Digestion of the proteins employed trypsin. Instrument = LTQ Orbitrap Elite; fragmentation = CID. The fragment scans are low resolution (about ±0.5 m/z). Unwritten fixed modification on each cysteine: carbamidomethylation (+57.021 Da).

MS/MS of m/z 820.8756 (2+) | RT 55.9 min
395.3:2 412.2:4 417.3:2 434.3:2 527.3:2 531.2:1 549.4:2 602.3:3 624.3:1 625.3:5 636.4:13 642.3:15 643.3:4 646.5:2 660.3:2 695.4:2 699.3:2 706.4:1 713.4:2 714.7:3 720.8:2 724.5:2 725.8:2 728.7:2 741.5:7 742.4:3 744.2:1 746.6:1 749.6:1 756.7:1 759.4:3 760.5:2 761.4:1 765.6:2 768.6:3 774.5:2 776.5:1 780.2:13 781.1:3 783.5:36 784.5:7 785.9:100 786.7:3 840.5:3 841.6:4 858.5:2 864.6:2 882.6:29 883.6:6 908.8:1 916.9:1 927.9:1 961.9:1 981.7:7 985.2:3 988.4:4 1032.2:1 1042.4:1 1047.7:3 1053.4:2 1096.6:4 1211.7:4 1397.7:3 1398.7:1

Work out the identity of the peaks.
b3-H2O (412.2); y4-NH3 (417.3); y4 (434.3); y5 (549.4); y6 (636.4); b5-H2O (642.3); b5 (660.3); b6-H2O (741.5); b6 (759.4); y7-H2O (765.6); y7 (783.5); y7 isotope (784.5); b7-H2O (840.5); b7 (858.5); y8 (882.6); y8 isotope (883.6); y9 (981.7); b8-NH3 (988.4); y10 (1096.6); y11 (1211.7); y12 (1397.7); y12 isotope (1398.7)

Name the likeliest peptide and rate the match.
  ENWDDVVFSDSISK, 99%

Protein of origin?
Polychaetoid, isoform O (pyd, A0A0B4K6Y7), residues 830 to 843; the same sequence is also encoded elsewhere (other genes: 1).

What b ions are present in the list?
b5, b6 and b7.

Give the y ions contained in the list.
y4, y5, y6, y7, y8, y9, y10, y11 and y12.

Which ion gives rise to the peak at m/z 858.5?
Peak at m/z 858.5, assigned b7: the first 7 residues (ENWDDVV), charge 1+.